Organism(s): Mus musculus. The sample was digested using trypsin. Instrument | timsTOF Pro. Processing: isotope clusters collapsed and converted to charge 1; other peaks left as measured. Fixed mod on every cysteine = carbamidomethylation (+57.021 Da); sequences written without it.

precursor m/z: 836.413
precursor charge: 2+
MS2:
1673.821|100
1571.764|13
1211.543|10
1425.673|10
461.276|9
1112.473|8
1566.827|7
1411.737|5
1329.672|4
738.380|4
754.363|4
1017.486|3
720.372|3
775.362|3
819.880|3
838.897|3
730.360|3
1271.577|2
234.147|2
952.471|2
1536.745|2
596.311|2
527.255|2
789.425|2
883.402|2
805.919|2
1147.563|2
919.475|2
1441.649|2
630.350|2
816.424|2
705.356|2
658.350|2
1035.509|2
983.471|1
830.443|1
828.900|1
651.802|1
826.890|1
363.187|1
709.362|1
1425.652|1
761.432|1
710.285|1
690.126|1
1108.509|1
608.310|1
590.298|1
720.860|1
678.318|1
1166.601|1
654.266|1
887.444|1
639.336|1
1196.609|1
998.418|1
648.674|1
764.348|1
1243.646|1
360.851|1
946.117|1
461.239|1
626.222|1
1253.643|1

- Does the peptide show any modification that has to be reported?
  Yes, hydroxyisobutyrylation on K3.

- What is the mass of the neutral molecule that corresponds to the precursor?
  Using (m/z − 1.00728) × 2, the mass is 1670.811 Da.

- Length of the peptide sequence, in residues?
  13 residues long.

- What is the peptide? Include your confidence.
  VFK[hydroxyisobutyryl]VDNEDIYESK (90%)

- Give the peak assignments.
  y10 1211.54; y11 1425.67; b3 461.28; y9 1112.47; y6 754.36; y2 234.15; y7 883.40; b5-NH3 658.35; y3 363.19; y5 639.34

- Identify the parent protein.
  Tyrosine-protein kinase FRK (Frk, Q922K9), residues 385 to 397.